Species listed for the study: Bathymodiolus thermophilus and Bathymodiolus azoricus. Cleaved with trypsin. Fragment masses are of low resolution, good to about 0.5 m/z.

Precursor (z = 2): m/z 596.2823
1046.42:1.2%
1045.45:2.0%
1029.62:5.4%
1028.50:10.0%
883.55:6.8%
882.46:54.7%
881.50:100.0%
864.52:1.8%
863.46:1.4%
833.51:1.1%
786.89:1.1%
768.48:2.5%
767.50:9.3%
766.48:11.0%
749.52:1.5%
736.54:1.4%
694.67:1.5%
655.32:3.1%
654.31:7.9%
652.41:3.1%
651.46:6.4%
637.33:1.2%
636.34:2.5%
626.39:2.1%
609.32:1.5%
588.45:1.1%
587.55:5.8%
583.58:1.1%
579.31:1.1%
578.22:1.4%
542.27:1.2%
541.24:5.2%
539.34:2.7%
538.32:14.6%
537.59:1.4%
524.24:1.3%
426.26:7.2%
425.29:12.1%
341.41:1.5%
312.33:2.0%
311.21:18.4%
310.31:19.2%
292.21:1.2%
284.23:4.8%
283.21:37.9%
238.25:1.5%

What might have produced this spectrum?
YFDDIIDYK (0.99)

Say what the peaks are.
283.21 a(2); 310.31 y(2); 311.21 b(2); 425.29 y(3); 426.26 b(3); 538.32 y(4); 539.34 y(4) M+1; 541.24 b(4); 542.27 b(4) M+1; 587.55 p-H2O^2; 626.39 a(5); 636.34 b(5)-H2O; 637.33 b(5)-H2O M+1; 651.46 y(5); 652.41 y(5) M+1; 654.31 b(5); 655.32 b(5) M+1; 766.48 y(6); 881.50 y(7); 1028.50 y(8); 1029.62 y(8) M+1